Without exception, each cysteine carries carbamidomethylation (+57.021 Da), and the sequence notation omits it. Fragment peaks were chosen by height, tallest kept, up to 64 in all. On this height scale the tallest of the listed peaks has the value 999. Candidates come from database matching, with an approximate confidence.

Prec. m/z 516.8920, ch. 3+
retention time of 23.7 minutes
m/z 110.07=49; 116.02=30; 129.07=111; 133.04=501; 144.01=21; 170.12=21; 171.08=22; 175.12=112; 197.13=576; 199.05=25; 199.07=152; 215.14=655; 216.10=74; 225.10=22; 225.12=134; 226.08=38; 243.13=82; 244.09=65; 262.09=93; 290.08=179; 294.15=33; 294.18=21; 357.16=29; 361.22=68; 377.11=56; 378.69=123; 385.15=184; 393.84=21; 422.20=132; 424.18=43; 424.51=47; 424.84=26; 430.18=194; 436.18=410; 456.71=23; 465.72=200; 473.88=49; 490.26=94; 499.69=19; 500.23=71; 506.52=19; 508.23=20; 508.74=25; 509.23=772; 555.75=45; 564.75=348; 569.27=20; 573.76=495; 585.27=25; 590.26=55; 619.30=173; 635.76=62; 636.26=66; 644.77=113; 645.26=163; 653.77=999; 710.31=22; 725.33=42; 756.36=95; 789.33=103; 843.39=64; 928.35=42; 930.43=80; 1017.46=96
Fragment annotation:
* 175.12 = y1 +R
* 361.22 = y3 +SV
* 490.26 = y4 +E
* 619.30 = y5 +E
* 756.36 = y6 +H
* 378.69 = y6 2+
* 843.39 = y7 +S
* 422.20 = y7 2+
* 930.43 = y8 +S
* 465.72 = y8 2+
* 1017.46 = y9 +S
* 509.23 = y9 2+
* 573.76 = y10 2+ +E
* 653.77 = y11 2+ +C
* 436.18 = y11 3+
* 710.31 = y12 2+ +I
* 473.88 = y12 3+
* 243.13 = b2 +EI
* 456.71 = y8-H2O 2+
* 500.23 = y9-H2O 2+
* 564.75 = y10-H2O 2+
* 644.77 = y11-H2O 2+
* 645.26 = y11-NH3 2+
* 225.12 = b2-H2O
* 385.15 = b3-H2O
* 215.14 = a2
* 225.10 = internal SH
* 262.09 = internal CE-CO
* 290.08 = internal CE
* 377.11 = internal CES
* 110.07 = Imm-H
* 133.04 = Imm-C(cam)
Match: EICESSSHEESVR
Match probability: 99%
Elemental formula: C60H97N19O27S | Cleavages seen: 11 of 12 | Protein match: Vit-6 (WBGene00278499, A0A2A6BXK3) | Protein positions: 422-434 | Residues the ladder does not order: S11-V12

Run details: Species listed for the study: Caenorhabditis briggsae and Pristionchus pacificus. Sample details: material: whole animals (gravid adults); genotype: wild type; treatment: IgG control (rabbit IgG); time: adult; extract: immunoprecipitation. Protease used: trypsin. The spectra come from Q Exactive Plus, and fragmentation was by HCD.